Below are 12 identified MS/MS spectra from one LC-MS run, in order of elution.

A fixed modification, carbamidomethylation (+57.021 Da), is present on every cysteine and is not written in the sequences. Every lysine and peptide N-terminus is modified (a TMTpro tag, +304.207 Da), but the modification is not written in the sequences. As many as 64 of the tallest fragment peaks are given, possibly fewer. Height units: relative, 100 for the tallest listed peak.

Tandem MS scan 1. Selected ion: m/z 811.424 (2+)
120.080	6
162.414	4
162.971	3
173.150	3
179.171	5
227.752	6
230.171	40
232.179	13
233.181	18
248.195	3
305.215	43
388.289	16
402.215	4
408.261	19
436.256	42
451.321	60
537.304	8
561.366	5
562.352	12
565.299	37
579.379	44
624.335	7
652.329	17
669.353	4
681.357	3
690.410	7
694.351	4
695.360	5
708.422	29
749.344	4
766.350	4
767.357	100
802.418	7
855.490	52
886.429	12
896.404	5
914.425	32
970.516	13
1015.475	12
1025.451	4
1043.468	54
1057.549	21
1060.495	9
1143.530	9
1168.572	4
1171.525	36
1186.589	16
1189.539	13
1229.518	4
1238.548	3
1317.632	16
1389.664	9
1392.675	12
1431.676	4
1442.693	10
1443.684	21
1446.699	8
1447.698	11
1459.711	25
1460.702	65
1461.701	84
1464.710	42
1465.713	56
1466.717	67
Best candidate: MESDFEQK
ID confidence: confident, 99%
Ion assignments:
120.080	6	Imm-F
162.414	4	unassigned
162.971	3	unassigned
173.150	3	unassigned
179.171	5	unassigned
227.752	6	unassigned
230.171	40	unassigned
232.179	13	unassigned
233.181	18	unassigned
248.195	3	unassigned
305.215	43	tag ion
388.289	16	unassigned
402.215	4	unassigned
408.261	19	a1
436.256	42	b1
451.321	60	y1
537.304	8	a2
561.366	5	y2-H2O
562.352	12	y2-NH3
565.299	37	b2
579.379	44	y2
624.335	7	a3
652.329	17	b3
669.353	4	unassigned
681.357	3	unassigned
690.410	7	y3-H2O
694.351	4	unassigned
695.360	5	unassigned
708.422	29	y3
749.344	4	b4-H2O
766.350	4	unassigned
767.357	100	b4
802.418	7	p-H2O 2+
855.490	52	y4
886.429	12	a5
896.404	5	unassigned
914.425	32	b5
970.516	13	y5
1015.475	12	a6
1025.451	4	b6-H2O
1043.468	54	b6
1057.549	21	y6
1060.495	9	unassigned
1143.530	9	a7
1168.572	4	y7-H2O
1171.525	36	b7
1186.589	16	y7
1189.539	13	unassigned
1229.518	4	unassigned
1238.548	3	unassigned
1317.632	16	unassigned
1389.664	9	unassigned
1392.675	12	unassigned
1431.676	4	unassigned
1442.693	10	unassigned
1443.684	21	unassigned
1446.699	8	unassigned
1447.698	11	unassigned
1459.711	25	unassigned
1460.702	65	unassigned
1461.701	84	unassigned
1464.710	42	unassigned
1465.713	56	unassigned
1466.717	67	unassigned

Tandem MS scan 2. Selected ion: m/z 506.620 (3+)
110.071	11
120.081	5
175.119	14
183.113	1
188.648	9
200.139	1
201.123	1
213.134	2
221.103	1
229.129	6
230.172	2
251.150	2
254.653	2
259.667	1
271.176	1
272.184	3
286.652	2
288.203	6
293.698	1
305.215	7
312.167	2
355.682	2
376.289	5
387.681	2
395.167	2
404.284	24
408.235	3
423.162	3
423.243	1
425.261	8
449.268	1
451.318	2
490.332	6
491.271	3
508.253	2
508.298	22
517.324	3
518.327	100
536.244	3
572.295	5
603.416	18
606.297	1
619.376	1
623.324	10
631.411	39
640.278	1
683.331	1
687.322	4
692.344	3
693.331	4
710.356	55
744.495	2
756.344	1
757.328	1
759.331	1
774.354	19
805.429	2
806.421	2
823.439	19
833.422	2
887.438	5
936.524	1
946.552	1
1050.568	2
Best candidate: VNILSDM[Oxidation]HLR
ID confidence: confident, 99%
Ion assignments:
110.071	11	Imm-H
120.081	5	unassigned
175.119	14	y1
183.113	1	int. LS-H2O
188.648	9	unassigned
200.139	1	unassigned
201.123	1	int. LS
213.134	2	y3 2+
221.103	1	unassigned
229.129	6	unassigned
230.172	2	unassigned
251.150	2	int. HL
254.653	2	y4-CH4SO 2+
259.667	1	unassigned
271.176	1	y2-NH3
272.184	3	unassigned
286.652	2	y4 2+
288.203	6	y2
293.698	1	unassigned
305.215	7	tag ion
312.167	2	unassigned
355.682	2	y6-CH4SO 2+
376.289	5	a1
387.681	2	y6 2+
395.167	2	unassigned
404.284	24	b1
408.235	3	y3-NH3
423.162	3	unassigned
423.243	1	unassigned
425.261	8	y3
449.268	1	unassigned
451.318	2	unassigned
490.332	6	a2
491.271	3	unassigned
508.253	2	unassigned
508.298	22	y4-CH4SO
517.324	3	unassigned
518.327	100	b2
536.244	3	unassigned
572.295	5	y4
603.416	18	a3
606.297	1	unassigned
619.376	1	unassigned
623.324	10	y5-CH4SO
631.411	39	b3
640.278	1	unassigned
683.331	1	unassigned
687.322	4	y5
692.344	3	unassigned
693.331	4	unassigned
710.356	55	y6-CH4SO
744.495	2	b4
756.344	1	y6-H2O
757.328	1	y6-NH3
759.331	1	unassigned
774.354	19	y6
805.429	2	unassigned
806.421	2	unassigned
823.439	19	y7-CH4SO
833.422	2	unassigned
887.438	5	y7
936.524	1	y8-CH4SO
946.552	1	b6
1050.568	2	y9-CH4SO

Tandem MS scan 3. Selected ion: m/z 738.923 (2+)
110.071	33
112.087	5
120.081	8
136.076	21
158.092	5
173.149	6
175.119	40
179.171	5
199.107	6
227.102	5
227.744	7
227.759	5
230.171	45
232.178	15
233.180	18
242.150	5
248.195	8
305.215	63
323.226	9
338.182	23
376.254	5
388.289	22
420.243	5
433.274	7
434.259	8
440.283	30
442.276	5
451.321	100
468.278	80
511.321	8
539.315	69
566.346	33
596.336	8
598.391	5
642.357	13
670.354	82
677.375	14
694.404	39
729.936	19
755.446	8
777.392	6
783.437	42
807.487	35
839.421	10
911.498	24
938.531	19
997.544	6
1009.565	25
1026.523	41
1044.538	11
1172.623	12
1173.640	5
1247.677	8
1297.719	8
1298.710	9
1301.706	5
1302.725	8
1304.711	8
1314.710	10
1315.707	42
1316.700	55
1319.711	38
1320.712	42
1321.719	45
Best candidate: YAMLQDK
ID confidence: confident, 99%
Ion assignments:
110.071	33	unassigned
112.087	5	unassigned
120.081	8	unassigned
136.076	21	Imm-Y
158.092	5	unassigned
173.149	6	unassigned
175.119	40	unassigned
179.171	5	unassigned
199.107	6	unassigned
227.102	5	unassigned
227.744	7	unassigned
227.759	5	unassigned
230.171	45	unassigned
232.178	15	unassigned
233.180	18	unassigned
242.150	5	int. LQ
248.195	8	unassigned
305.215	63	tag ion
323.226	9	unassigned
338.182	23	unassigned
376.254	5	unassigned
388.289	22	unassigned
420.243	5	unassigned
433.274	7	unassigned
434.259	8	unassigned
440.283	30	a1
442.276	5	unassigned
451.321	100	y1
468.278	80	b1
511.321	8	a2
539.315	69	b2
566.346	33	y2
596.336	8	unassigned
598.391	5	unassigned
642.357	13	a3
670.354	82	b3
677.375	14	y3-NH3
694.404	39	y3
729.936	19	unassigned
755.446	8	a4
777.392	6	unassigned
783.437	42	b4
807.487	35	y4
839.421	10	unassigned
911.498	24	b5
938.531	19	y5
997.544	6	unassigned
1009.565	25	y6
1026.523	41	b6
1044.538	11	unassigned
1172.623	12	unassigned
1173.640	5	unassigned
1247.677	8	unassigned
1297.719	8	unassigned
1298.710	9	unassigned
1301.706	5	unassigned
1302.725	8	unassigned
1304.711	8	unassigned
1314.710	10	unassigned
1315.707	42	unassigned
1316.700	55	unassigned
1319.711	38	unassigned
1320.712	42	unassigned
1321.719	45	unassigned

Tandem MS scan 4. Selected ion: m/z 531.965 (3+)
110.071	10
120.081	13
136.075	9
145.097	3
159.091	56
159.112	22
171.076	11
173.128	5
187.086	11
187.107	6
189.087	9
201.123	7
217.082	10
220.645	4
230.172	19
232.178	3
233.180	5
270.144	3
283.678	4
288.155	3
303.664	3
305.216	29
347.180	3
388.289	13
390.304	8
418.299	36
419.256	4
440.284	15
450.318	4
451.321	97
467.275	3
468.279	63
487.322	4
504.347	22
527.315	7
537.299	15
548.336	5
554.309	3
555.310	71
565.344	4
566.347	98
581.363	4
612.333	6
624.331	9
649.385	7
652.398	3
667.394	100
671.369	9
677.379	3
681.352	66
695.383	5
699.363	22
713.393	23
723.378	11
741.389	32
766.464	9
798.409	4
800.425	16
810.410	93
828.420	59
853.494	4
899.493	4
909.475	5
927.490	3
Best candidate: YSWSVTDK
ID confidence: confident, 99%
Ion assignments:
110.071	10	unassigned
120.081	13	unassigned
136.075	9	Imm-Y
145.097	3	unassigned
159.091	56	Imm-W
159.112	22	int. SV-CO
171.076	11	unassigned
173.128	5	int. VT-CO
187.086	11	unassigned
187.107	6	int. SV
189.087	9	int. TD-CO
201.123	7	int. VT
217.082	10	int. TD
220.645	4	unassigned
230.172	19	unassigned
232.178	3	unassigned
233.180	5	unassigned
270.144	3	int. SVT-H2O
283.678	4	y2 2+
288.155	3	int. SVT
303.664	3	unassigned
305.216	29	tag ion
347.180	3	unassigned
388.289	13	unassigned
390.304	8	unassigned
418.299	36	unassigned
419.256	4	unassigned
440.284	15	a1
450.318	4	unassigned
451.321	97	y1
467.275	3	unassigned
468.279	63	b1
487.322	4	unassigned
504.347	22	unassigned
527.315	7	a2
537.299	15	b2-H2O
548.336	5	y2-H2O
554.309	3	unassigned
555.310	71	b2
565.344	4	unassigned
566.347	98	y2
581.363	4	unassigned
612.333	6	unassigned
624.331	9	unassigned
649.385	7	y3-H2O
652.398	3	unassigned
667.394	100	y3
671.369	9	unassigned
677.379	3	unassigned
681.352	66	unassigned
695.383	5	unassigned
699.363	22	unassigned
713.393	23	a3
723.378	11	b3-H2O
741.389	32	b3
766.464	9	y4
798.409	4	unassigned
800.425	16	a4
810.410	93	b4-H2O
828.420	59	b4
853.494	4	y5
899.493	4	a5
909.475	5	b5-H2O
927.490	3	b5

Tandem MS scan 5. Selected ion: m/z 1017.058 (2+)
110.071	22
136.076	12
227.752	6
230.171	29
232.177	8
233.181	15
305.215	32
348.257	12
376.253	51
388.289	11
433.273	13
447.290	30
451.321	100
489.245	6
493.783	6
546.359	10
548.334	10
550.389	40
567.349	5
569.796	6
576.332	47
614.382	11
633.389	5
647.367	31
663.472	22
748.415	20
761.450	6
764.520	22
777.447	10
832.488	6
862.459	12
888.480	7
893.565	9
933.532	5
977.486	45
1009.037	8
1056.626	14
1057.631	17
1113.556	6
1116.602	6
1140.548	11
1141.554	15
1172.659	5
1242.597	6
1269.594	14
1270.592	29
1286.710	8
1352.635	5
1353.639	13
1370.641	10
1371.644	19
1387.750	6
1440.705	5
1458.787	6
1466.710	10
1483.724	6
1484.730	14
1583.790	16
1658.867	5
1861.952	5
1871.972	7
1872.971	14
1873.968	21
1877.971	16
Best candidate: AAEATNDYETLVK
ID confidence: confident, 99%
Ion assignments:
110.071	22	unassigned
136.076	12	Imm-Y
227.752	6	unassigned
230.171	29	unassigned
232.177	8	unassigned
233.181	15	unassigned
305.215	32	tag ion
348.257	12	a1
376.253	51	b1
388.289	11	unassigned
433.273	13	unassigned
447.290	30	b2
451.321	100	y1
489.245	6	unassigned
493.783	6	unassigned
546.359	10	unassigned
548.334	10	a3
550.389	40	y2
567.349	5	unassigned
569.796	6	unassigned
576.332	47	b3
614.382	11	unassigned
633.389	5	unassigned
647.367	31	b4
663.472	22	y3
748.415	20	b5
761.450	6	unassigned
764.520	22	y4
777.447	10	unassigned
832.488	6	unassigned
862.459	12	b6
888.480	7	unassigned
893.565	9	y5
933.532	5	unassigned
977.486	45	b7
1009.037	8	unassigned
1056.626	14	y6
1057.631	17	y6 iso1
1113.556	6	unassigned
1116.602	6	unassigned
1140.548	11	b8
1141.554	15	b8 iso1
1172.659	5	unassigned
1242.597	6	unassigned
1269.594	14	b9
1270.592	29	unassigned
1286.710	8	unassigned
1352.635	5	b10-H2O
1353.639	13	unassigned
1370.641	10	b10
1371.644	19	unassigned
1387.750	6	unassigned
1440.705	5	unassigned
1458.787	6	unassigned
1466.710	10	b11-NH3
1483.724	6	b11
1484.730	14	unassigned
1583.790	16	unassigned
1658.867	5	unassigned
1861.952	5	unassigned
1871.972	7	unassigned
1872.971	14	unassigned
1873.968	21	unassigned
1877.971	16	unassigned

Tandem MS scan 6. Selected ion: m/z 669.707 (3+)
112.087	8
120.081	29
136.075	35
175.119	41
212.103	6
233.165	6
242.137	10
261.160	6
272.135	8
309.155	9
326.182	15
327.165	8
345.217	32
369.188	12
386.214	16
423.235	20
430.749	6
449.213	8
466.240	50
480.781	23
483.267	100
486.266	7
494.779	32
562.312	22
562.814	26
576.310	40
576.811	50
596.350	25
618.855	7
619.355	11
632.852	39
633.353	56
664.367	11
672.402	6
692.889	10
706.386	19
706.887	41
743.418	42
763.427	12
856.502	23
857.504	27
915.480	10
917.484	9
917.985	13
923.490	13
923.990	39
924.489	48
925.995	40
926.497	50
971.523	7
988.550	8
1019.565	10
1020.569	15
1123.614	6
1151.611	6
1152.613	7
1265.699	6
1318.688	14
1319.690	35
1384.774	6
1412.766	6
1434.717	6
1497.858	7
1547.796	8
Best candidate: RLDGNQYLFLPPNR
ID confidence: confident, 99%
Ion assignments:
112.087	8	Imm-R-NH3
120.081	29	Imm-F
136.075	35	Imm-Y
175.119	41	y1
212.103	6	int. PN
233.165	6	int. LF-CO
242.137	10	y4 2+
261.160	6	int. LF
272.135	8	y2-NH3
309.155	9	int. PPN
326.182	15	unassigned
327.165	8	unassigned
345.217	32	b3 2+
369.188	12	y3-NH3
386.214	16	y3
423.235	20	unassigned
430.749	6	b5 2+
449.213	8	unassigned
466.240	50	y4-NH3
480.781	23	unassigned
483.267	100	y4
486.266	7	b6-NH3 2+
494.779	32	b6 2+
562.312	22	unassigned
562.814	26	unassigned
576.310	40	b7 2+
576.811	50	b7 2+ iso1
596.350	25	y5
618.855	7	unassigned
619.355	11	unassigned
632.852	39	b8 2+
633.353	56	b8 2+ iso1
664.367	11	unassigned
672.402	6	b3-NH3
692.889	10	unassigned
706.386	19	b9 2+
706.887	41	unassigned
743.418	42	y6
763.427	12	unassigned
856.502	23	y7
857.504	27	unassigned
915.480	10	unassigned
917.484	9	unassigned
917.985	13	unassigned
923.490	13	unassigned
923.990	39	unassigned
924.489	48	unassigned
925.995	40	unassigned
926.497	50	unassigned
971.523	7	b6-NH3
988.550	8	b6
1019.565	10	y8
1020.569	15	unassigned
1123.614	6	a7
1151.611	6	b7
1152.613	7	b7 iso1
1265.699	6	unassigned
1318.688	14	y11
1319.690	35	unassigned
1384.774	6	unassigned
1412.766	6	unassigned
1434.717	6	unassigned
1497.858	7	unassigned
1547.796	8	unassigned

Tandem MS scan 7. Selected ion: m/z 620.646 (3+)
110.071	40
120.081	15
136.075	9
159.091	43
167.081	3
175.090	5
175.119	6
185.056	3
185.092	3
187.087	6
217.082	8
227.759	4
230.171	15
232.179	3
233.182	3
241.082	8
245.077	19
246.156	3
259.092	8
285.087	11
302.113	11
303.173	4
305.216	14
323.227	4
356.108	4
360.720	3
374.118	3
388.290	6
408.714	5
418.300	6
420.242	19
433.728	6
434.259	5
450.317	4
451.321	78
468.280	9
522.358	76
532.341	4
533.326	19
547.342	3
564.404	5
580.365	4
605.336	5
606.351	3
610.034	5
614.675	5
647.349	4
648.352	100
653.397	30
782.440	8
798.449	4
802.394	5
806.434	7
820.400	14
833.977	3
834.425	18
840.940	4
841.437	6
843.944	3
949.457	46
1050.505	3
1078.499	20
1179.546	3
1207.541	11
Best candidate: DLDWDEEMAK
ID confidence: fairly confident, 90%
Ion assignments:
110.071	40	unassigned
120.081	15	unassigned
136.075	9	unassigned
159.091	43	Imm-W
167.081	3	unassigned
175.090	5	unassigned
175.119	6	unassigned
185.056	3	unassigned
185.092	3	unassigned
187.087	6	unassigned
217.082	8	int. DE-CO
227.759	4	unassigned
230.171	15	unassigned
232.179	3	unassigned
233.182	3	unassigned
241.082	8	int. EE-H2O
245.077	19	int. DE
246.156	3	unassigned
259.092	8	int. EE
285.087	11	unassigned
302.113	11	int. DW
303.173	4	unassigned
305.216	14	tag ion
323.227	4	unassigned
356.108	4	int. DEE-H2O
360.720	3	unassigned
374.118	3	int. DEE
388.290	6	unassigned
408.714	5	unassigned
418.300	6	unassigned
420.242	19	b1
433.728	6	unassigned
434.259	5	unassigned
450.317	4	unassigned
451.321	78	y1
468.280	9	unassigned
522.358	76	y2
532.341	4	unassigned
533.326	19	b2
547.342	3	unassigned
564.404	5	unassigned
580.365	4	unassigned
605.336	5	unassigned
606.351	3	unassigned
610.034	5	unassigned
614.675	5	unassigned
647.349	4	unassigned
648.352	100	b3
653.397	30	y3
782.440	8	y4
798.449	4	unassigned
802.394	5	unassigned
806.434	7	a4
820.400	14	unassigned
833.977	3	unassigned
834.425	18	b4
840.940	4	unassigned
841.437	6	unassigned
843.944	3	unassigned
949.457	46	b5
1050.505	3	a6
1078.499	20	b6
1179.546	3	a7
1207.541	11	b7

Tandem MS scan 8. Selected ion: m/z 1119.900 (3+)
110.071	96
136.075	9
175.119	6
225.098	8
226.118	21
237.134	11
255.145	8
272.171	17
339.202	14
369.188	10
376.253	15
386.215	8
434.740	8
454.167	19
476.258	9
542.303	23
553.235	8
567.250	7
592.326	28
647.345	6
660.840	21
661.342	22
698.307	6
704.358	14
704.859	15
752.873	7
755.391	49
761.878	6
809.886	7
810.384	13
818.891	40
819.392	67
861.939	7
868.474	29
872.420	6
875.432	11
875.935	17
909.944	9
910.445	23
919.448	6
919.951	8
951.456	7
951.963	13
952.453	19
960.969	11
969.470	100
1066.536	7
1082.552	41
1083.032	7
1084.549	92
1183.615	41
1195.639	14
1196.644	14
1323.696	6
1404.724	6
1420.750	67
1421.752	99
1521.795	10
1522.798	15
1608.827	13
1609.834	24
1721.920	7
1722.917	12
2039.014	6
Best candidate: ASEYITDVHSNDLSTPQILPSNEGVNPR
ID confidence: confident, 99%
Ion assignments:
110.071	96	Imm-H
136.075	9	Imm-Y
175.119	6	y1
225.098	8	int. HS
226.118	21	int. PQ
237.134	11	int. VH
255.145	8	y2-NH3
272.171	17	y2
339.202	14	int. PQI
369.188	10	y3-NH3
376.253	15	b1
386.215	8	y3
434.740	8	unassigned
454.167	19	int. HSND
476.258	9	unassigned
542.303	23	y5
553.235	8	unassigned
567.250	7	unassigned
592.326	28	b3
647.345	6	unassigned
660.840	21	b9 2+
661.342	22	b9 2+ iso1
698.307	6	unassigned
704.358	14	b10 2+
704.859	15	b10 2+ iso1
752.873	7	b11-NH3 2+
755.391	49	b4
761.878	6	unassigned
809.886	7	b12-H2O 2+
810.384	13	b12-NH3 2+
818.891	40	b12 2+
819.392	67	b12 2+ iso1
861.939	7	unassigned
868.474	29	b5
872.420	6	y8
875.432	11	b13 2+
875.935	17	b13 2+ iso1
909.944	9	b14-H2O 2+
910.445	23	b14-NH3 2+
919.448	6	unassigned
919.951	8	unassigned
951.456	7	y9-H2O
951.963	13	unassigned
952.453	19	y9-NH3
960.969	11	b15-NH3 2+
969.470	100	y9
1066.536	7	b7-H2O
1082.552	41	y10
1083.032	7	unassigned
1084.549	92	b7
1183.615	41	b8
1195.639	14	y11
1196.644	14	y11 iso1
1323.696	6	y12
1404.724	6	unassigned
1420.750	67	y13
1421.752	99	y13 iso1
1521.795	10	y14
1522.798	15	y14 iso1
1608.827	13	y15
1609.834	24	y15 iso1
1721.920	7	y16
1722.917	12	y16 iso1
2039.014	6	unassigned

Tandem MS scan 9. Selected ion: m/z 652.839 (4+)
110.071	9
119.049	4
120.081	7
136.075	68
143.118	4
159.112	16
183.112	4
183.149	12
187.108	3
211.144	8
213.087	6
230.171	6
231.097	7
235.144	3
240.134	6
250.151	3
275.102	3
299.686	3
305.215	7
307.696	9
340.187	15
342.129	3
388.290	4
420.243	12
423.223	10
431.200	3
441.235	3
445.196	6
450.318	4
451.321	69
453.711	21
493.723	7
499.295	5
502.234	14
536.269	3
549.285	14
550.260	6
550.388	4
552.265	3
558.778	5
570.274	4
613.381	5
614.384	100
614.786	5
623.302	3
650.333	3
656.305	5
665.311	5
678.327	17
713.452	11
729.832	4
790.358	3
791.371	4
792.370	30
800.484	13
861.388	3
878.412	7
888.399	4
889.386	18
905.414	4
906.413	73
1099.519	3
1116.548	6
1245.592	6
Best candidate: DEENNPLETEYGLSVYK
ID confidence: confident, 99%
Ion assignments:
110.071	9	unassigned
119.049	4	unassigned
120.081	7	unassigned
136.075	68	Imm-Y
143.118	4	unassigned
159.112	16	int. SV-CO
183.112	4	unassigned
183.149	12	int. PL-CO
187.108	3	int. SV
211.144	8	int. PL
213.087	6	int. ET-H2O
230.171	6	unassigned
231.097	7	int. ET
235.144	3	unassigned
240.134	6	unassigned
250.151	3	unassigned
275.102	3	unassigned
299.686	3	unassigned
305.215	7	tag ion
307.696	9	y2 2+
340.187	15	int. PLE
342.129	3	unassigned
388.290	4	unassigned
420.243	12	b1
423.223	10	unassigned
431.200	3	unassigned
441.235	3	int. PLET
445.196	6	unassigned
450.318	4	unassigned
451.321	69	y1
453.711	21	unassigned
493.723	7	unassigned
499.295	5	unassigned
502.234	14	unassigned
536.269	3	unassigned
549.285	14	b2
550.260	6	unassigned
550.388	4	unassigned
552.265	3	unassigned
558.778	5	unassigned
570.274	4	int. PLETE
613.381	5	unassigned
614.384	100	y2
614.786	5	unassigned
623.302	3	unassigned
650.333	3	a3
656.305	5	unassigned
665.311	5	unassigned
678.327	17	b3
713.452	11	y3
729.832	4	unassigned
790.358	3	unassigned
791.371	4	unassigned
792.370	30	b4
800.484	13	y4
861.388	3	unassigned
878.412	7	a5
888.399	4	b5-H2O
889.386	18	b5-NH3
905.414	4	unassigned
906.413	73	b5
1099.519	3	b7-NH3
1116.548	6	b7
1245.592	6	b8

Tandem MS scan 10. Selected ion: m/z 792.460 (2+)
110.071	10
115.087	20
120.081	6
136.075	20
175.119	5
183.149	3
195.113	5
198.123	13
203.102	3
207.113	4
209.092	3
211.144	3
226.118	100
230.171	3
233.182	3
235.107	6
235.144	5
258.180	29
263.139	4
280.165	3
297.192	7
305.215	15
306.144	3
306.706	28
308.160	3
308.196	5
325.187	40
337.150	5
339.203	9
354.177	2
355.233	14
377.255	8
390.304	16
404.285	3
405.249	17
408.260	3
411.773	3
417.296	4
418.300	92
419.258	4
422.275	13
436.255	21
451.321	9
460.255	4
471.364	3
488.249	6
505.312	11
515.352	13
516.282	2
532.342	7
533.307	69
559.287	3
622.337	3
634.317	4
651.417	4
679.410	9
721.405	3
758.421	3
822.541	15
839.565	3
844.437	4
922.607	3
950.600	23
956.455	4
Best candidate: LPPPLQPQVYAG
ID confidence: fairly confident, 90%
Ion assignments:
110.071	10	unassigned
115.087	20	unassigned
120.081	6	unassigned
136.075	20	Imm-Y
175.119	5	unassigned
183.149	3	unassigned
195.113	5	unassigned
198.123	13	unassigned
203.102	3	unassigned
207.113	4	unassigned
209.092	3	unassigned
211.144	3	unassigned
226.118	100	unassigned
230.171	3	unassigned
233.182	3	unassigned
235.107	6	unassigned
235.144	5	unassigned
258.180	29	unassigned
263.139	4	unassigned
280.165	3	unassigned
297.192	7	unassigned
305.215	15	tag ion
306.144	3	unassigned
306.706	28	unassigned
308.160	3	unassigned
308.196	5	int. PPL
325.187	40	int. PQV
337.150	5	unassigned
339.203	9	int. PLQ
354.177	2	int. QPQ
355.233	14	unassigned
377.255	8	unassigned
390.304	16	a1
404.285	3	unassigned
405.249	17	int. PPPL
408.260	3	unassigned
411.773	3	unassigned
417.296	4	unassigned
418.300	92	b1
419.258	4	unassigned
422.275	13	unassigned
436.255	21	int. PPLQ
451.321	9	unassigned
460.255	4	unassigned
471.364	3	unassigned
488.249	6	int. PQVY
505.312	11	unassigned
515.352	13	b2
516.282	2	unassigned
532.342	7	unassigned
533.307	69	int. PPPLQ
559.287	3	int. PQVYA
622.337	3	unassigned
634.317	4	y6
651.417	4	unassigned
679.410	9	unassigned
721.405	3	unassigned
758.421	3	unassigned
822.541	15	b5
839.565	3	unassigned
844.437	4	unassigned
922.607	3	a6
950.600	23	b6
956.455	4	unassigned

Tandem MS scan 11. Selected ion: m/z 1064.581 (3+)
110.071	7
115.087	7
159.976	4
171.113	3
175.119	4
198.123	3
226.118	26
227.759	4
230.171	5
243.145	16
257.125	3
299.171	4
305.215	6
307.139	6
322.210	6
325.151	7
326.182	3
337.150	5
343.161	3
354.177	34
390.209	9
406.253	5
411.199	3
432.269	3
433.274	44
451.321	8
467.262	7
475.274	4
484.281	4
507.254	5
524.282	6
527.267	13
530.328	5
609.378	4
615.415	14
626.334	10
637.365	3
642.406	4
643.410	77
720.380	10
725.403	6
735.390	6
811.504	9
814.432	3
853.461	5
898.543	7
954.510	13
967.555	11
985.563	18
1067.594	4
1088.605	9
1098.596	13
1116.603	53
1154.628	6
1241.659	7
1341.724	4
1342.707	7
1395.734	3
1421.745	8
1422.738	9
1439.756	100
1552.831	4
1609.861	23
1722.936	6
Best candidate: QPIPASSMPQQIGIPTSSLTQVVHSAGR
ID confidence: confident, 99%
Ion assignments:
110.071	7	Imm-H
115.087	7	unassigned
159.976	4	unassigned
171.113	3	int. IG
175.119	4	y1
198.123	3	int. PQ-CO
226.118	26	int. PQ
227.759	4	unassigned
230.171	5	unassigned
243.145	16	unassigned
257.125	3	int. QQ
299.171	4	int. QIG
305.215	6	tag ion
307.139	6	unassigned
322.210	6	unassigned
325.151	7	unassigned
326.182	3	unassigned
337.150	5	unassigned
343.161	3	int. PASS
354.177	34	int. PQQ
390.209	9	y4
406.253	5	unassigned
411.199	3	unassigned
432.269	3	unassigned
433.274	44	b1
451.321	8	unassigned
467.262	7	int. PQQI
475.274	4	unassigned
484.281	4	unassigned
507.254	5	unassigned
524.282	6	int. PQQIG
527.267	13	y5
530.328	5	b2
609.378	4	unassigned
615.415	14	a3
626.334	10	y6
637.365	3	int. PQQIGI
642.406	4	unassigned
643.410	77	b3
720.380	10	y14 2+
725.403	6	y7
735.390	6	unassigned
811.504	9	b5
814.432	3	unassigned
853.461	5	y8
898.543	7	unassigned
954.510	13	y9
967.555	11	b7-H2O
985.563	18	b7
1067.594	4	y10
1088.605	9	a8
1098.596	13	b8-H2O
1116.603	53	b8
1154.628	6	y11
1241.659	7	y12
1341.724	4	b10
1342.707	7	y13
1395.734	3	unassigned
1421.745	8	y14-H2O
1422.738	9	y14-NH3
1439.756	100	y14
1552.831	4	y15
1609.861	23	y16
1722.936	6	y17

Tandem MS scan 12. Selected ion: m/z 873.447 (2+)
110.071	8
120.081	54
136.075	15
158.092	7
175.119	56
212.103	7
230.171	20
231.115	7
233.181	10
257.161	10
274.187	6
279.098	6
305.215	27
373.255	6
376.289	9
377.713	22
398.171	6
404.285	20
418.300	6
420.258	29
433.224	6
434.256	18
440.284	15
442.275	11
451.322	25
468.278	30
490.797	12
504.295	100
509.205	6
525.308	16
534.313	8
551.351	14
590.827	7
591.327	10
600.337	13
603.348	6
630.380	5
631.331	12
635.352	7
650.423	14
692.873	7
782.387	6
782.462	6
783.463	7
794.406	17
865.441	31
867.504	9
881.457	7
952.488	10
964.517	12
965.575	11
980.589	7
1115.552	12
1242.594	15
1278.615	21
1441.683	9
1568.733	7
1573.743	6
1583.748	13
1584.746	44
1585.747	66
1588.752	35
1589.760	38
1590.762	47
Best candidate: YYYAVYDMVVR
ID confidence: confident, 99%
Ion assignments:
110.071	8	unassigned
120.081	54	unassigned
136.075	15	Imm-Y
158.092	7	y1-NH3
175.119	56	y1
212.103	7	unassigned
230.171	20	unassigned
231.115	7	unassigned
233.181	10	unassigned
257.161	10	y2-NH3
274.187	6	y2
279.098	6	unassigned
305.215	27	tag ion
373.255	6	y3
376.289	9	unassigned
377.713	22	unassigned
398.171	6	int. YYA
404.285	20	unassigned
418.300	6	unassigned
420.258	29	unassigned
433.224	6	unassigned
434.256	18	unassigned
440.284	15	a1
442.275	11	unassigned
451.322	25	unassigned
468.278	30	b1
490.797	12	unassigned
504.295	100	y4
509.205	6	int. VYDM
525.308	16	unassigned
534.313	8	unassigned
551.351	14	unassigned
590.827	7	unassigned
591.327	10	unassigned
600.337	13	unassigned
603.348	6	a2
630.380	5	unassigned
631.331	12	unassigned
635.352	7	unassigned
650.423	14	unassigned
692.873	7	unassigned
782.387	6	y6
782.462	6	unassigned
783.463	7	unassigned
794.406	17	b3
865.441	31	b4
867.504	9	unassigned
881.457	7	y7
952.488	10	y8
964.517	12	b5
965.575	11	unassigned
980.589	7	unassigned
1115.552	12	y9
1242.594	15	b7
1278.615	21	y10
1441.683	9	unassigned
1568.733	7	unassigned
1573.743	6	unassigned
1583.748	13	unassigned
1584.746	44	unassigned
1585.747	66	unassigned
1588.752	35	unassigned
1589.760	38	unassigned
1590.762	47	unassigned

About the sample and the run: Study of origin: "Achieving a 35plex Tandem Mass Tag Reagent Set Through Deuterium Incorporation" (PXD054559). Sample species: Homo sapiens. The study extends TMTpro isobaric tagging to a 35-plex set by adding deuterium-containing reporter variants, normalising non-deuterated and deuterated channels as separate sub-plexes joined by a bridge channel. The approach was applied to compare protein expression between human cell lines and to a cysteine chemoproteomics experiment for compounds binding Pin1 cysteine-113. Sample details: material: cells. The protease used was trypsin. For these spectra the fragmentation method was HCD.